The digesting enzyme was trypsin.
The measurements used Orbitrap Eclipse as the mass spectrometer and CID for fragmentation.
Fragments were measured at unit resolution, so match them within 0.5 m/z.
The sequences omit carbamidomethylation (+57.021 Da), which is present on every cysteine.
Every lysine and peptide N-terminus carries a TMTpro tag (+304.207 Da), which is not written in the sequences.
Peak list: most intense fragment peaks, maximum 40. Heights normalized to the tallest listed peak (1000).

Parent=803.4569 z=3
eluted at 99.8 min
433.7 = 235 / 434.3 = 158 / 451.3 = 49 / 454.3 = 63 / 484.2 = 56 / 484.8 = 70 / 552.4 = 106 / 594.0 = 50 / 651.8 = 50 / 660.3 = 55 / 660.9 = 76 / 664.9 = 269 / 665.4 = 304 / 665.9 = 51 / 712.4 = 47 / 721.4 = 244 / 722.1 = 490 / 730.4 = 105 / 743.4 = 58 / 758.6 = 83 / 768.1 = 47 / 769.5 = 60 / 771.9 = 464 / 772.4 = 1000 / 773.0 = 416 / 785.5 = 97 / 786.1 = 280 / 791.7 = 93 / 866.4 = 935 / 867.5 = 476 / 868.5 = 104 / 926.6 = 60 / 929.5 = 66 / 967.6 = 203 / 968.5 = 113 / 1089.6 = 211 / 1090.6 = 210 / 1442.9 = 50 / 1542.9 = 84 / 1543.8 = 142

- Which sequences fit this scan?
  VIVYFYPAALTPGCTK - 99%

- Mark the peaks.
  451.3 y1 | 552.4 y2 | 712.4 y3 | 769.5 y4 | 866.4 y5 | 433.7 y5^2 | 967.6 y6 | 484.2 y6^2 | 660.3 y10^2 | 926.6 b5 | 1089.6 b6 | 594.0 b7^2 | 664.9 b9^2 | 721.4 b10^2 | 1542.9 b11 | 772.4 b11^2 | 867.5 y5 M+1 | 968.5 y6 M+1